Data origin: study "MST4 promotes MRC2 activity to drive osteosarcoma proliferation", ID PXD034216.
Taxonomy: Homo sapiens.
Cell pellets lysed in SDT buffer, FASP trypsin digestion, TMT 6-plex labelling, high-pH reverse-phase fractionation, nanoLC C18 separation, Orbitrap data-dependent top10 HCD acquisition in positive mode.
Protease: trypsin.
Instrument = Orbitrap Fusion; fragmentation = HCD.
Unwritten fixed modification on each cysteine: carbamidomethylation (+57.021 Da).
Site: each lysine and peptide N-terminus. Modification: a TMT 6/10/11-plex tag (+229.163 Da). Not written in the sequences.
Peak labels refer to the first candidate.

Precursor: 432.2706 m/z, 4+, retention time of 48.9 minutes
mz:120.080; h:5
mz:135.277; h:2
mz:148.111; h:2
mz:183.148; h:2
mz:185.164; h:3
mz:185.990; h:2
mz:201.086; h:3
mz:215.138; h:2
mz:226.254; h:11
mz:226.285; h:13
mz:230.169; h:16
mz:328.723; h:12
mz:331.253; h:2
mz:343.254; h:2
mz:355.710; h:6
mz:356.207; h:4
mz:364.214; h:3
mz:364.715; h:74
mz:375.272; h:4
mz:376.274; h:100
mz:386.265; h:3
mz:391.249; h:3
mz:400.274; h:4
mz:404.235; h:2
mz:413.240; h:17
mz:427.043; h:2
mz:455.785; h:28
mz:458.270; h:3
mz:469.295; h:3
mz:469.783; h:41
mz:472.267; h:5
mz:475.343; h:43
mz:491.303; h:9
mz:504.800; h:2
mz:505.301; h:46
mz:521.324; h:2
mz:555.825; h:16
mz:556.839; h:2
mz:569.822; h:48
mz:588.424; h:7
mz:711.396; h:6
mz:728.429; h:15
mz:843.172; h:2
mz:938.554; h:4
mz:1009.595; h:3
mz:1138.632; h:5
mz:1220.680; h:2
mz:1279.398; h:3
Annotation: int. AE (201.086); intact tag (230.169); b4-H2O²⁺ (355.710); b4-NH3²⁺ (356.207); b4²⁺ (364.715); y1 (376.274); b1 (386.265); b5-H2O²⁺ (404.235); b5²⁺ (413.240); b6²⁺ (469.783); y2 (475.343); b7²⁺ (505.301); b8²⁺ (569.822); y3 (588.424); b4-NH3 (711.396); b4 (728.429); b6 (938.554); b7 (1009.595); b8 (1138.632)
Hits:
* RVQDPLAELVK (very high)
Chemical formula: C72[13C]8H138N18[15N]2O21
Backbone bonds with an ion: 8 of 10
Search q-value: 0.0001
Protein match: S1 RNA-binding domain-containing protein 1 (SRBD1, Q8N5C6)
Position in protein: 661-671
Neutral mass: 1725.053 Da